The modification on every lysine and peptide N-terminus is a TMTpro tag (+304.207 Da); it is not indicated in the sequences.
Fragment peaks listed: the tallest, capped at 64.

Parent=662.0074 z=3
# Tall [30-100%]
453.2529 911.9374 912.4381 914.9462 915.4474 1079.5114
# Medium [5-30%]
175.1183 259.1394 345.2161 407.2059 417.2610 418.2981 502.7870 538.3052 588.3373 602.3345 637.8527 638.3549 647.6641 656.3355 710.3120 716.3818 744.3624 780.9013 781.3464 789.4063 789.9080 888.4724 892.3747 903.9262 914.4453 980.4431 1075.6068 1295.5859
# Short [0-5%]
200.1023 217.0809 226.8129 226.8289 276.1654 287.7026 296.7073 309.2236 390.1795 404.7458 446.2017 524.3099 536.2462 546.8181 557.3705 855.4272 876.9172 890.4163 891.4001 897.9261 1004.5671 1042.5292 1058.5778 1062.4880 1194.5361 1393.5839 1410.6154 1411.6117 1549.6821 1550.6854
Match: IRDTDVAQASSEMTR (prob. 0.99)
PTMs: only the fixed ones
Monoisotopic mass: 1983.0016 Da
Error: -0.6 ppm
Backbone bonds with an ion: 13 of 14
Neutral mass: 1983.000 Da
Residues the ladder does not order: none
Fragment ions: 175.1183 -> y1 | 276.1654 -> y2 | 407.2059 -> y3 | 536.2462 -> y4 | 710.3120 -> y6 | 781.3464 -> y7 | 980.4431 -> y9 | 1079.5114 -> y10 | 1194.5361 -> y11 | 1295.5859 -> y12 | 1410.6154 -> y13 | 418.2981 -> b1 | 287.7026 -> b2²⁺ | 345.2161 -> b3²⁺ | 453.2529 -> b5²⁺ | 1004.5671 -> b6 | 502.7870 -> b6²⁺ | 1075.6068 -> b7 | 538.3052 -> b7²⁺ | 602.3345 -> b8²⁺ | 637.8527 -> b9²⁺ | 789.4063 -> b12²⁺ | 259.1394 -> y2-NH3 | 390.1795 -> y3-NH3 | 891.4001 -> y8-H2O | 892.3747 -> y8-NH3 | 446.2017 -> y8-H2O²⁺ | 1062.4880 -> y10-NH3 | 1393.5839 -> y13-NH3 | 1549.6821 -> y14-NH3 | 557.3705 -> b2-NH3 | 888.4724 -> b5-NH3 | 1058.5778 -> b7-NH3 | 656.3355 -> precursor-NH3³⁺ | 200.1023 -> AQ internal | 217.0809 -> DT internal | 638.3549 -> b9²⁺+i | 789.9080 -> b12²⁺+i | 1411.6117 -> y13+i | 1550.6854 -> y14-NH3+i

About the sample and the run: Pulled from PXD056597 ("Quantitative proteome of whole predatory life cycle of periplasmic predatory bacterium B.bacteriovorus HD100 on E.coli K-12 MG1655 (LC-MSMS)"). organism=Bdellovibrio bacteriovorus HD100. Sample conditions: strain: HD100 and K-12 MG1655; material: cell pellet; genotype: wild type; medium: Ca/HEPES buffer. The peptides result from digestion with trypsin. The measurements were made on Orbitrap Fusion Lumos.